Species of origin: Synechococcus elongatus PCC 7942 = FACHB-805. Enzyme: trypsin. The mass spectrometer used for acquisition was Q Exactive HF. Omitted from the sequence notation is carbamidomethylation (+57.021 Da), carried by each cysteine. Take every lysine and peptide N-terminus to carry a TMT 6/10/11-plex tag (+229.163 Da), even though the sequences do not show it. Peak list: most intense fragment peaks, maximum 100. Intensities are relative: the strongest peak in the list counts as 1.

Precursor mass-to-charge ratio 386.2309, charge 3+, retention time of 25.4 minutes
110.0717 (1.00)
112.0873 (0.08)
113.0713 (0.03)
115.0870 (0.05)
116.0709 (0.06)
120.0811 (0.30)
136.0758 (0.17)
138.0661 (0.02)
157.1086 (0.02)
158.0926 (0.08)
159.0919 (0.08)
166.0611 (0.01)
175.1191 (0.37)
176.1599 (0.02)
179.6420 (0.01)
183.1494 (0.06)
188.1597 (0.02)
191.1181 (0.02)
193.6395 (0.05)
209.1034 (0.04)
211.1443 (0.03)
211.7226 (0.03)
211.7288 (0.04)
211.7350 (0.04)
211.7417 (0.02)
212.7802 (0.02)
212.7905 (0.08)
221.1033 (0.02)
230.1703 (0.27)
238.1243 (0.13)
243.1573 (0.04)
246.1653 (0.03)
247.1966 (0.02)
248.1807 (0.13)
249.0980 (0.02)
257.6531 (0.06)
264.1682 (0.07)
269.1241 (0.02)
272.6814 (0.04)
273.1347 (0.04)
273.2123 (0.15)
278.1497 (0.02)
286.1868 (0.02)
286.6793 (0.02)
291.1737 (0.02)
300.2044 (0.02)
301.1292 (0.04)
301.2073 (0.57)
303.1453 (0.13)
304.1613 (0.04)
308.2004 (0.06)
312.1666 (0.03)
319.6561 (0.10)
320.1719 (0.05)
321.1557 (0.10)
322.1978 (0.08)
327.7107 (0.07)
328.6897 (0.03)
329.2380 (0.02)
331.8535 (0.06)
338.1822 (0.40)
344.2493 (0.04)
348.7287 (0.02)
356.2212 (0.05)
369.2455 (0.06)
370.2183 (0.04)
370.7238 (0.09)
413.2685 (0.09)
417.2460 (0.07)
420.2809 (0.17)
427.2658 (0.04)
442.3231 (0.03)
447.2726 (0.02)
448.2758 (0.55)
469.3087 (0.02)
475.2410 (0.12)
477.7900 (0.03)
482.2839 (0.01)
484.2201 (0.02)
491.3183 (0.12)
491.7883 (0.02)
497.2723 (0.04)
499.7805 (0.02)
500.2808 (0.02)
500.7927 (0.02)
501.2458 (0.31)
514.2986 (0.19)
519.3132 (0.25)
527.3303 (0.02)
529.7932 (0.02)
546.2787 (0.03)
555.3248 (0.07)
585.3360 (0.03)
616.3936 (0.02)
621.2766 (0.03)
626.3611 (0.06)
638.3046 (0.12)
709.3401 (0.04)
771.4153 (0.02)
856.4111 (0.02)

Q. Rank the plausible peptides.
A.
#1 RWAPIER (confidence 0.99)

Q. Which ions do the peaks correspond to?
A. 112.0873 (immonium R-NH3), 157.1086 (y1-H2O), 158.0926 (y1-NH3), 159.0919 (immonium W), 175.1191 (y1), 193.6395 (b1^2+), 230.1703 (cleaved tag), 257.6531 (y4^2+), 286.6793 (b2^2+), 304.1613 (y2), 322.1978 (b3^2+), 370.7238 (b4^2+), 417.2460 (y3), 427.2658 (b5^2+), 491.7883 (b6^2+), 497.2723 (y4-NH3), 514.2986 (y4), 555.3248 (b2-NH3), 585.3360 (y5), 626.3611 (b3-NH3), 771.4153 (y6)
Looks chimeric with: AFAHYRY (3+, m/z 386.21): 338.1822 (y2), 448.2758 (b2), 501.2458 (y3), 519.3132 (b3), 638.3046 (y4), 709.3401 (y5), 856.4111 (y6)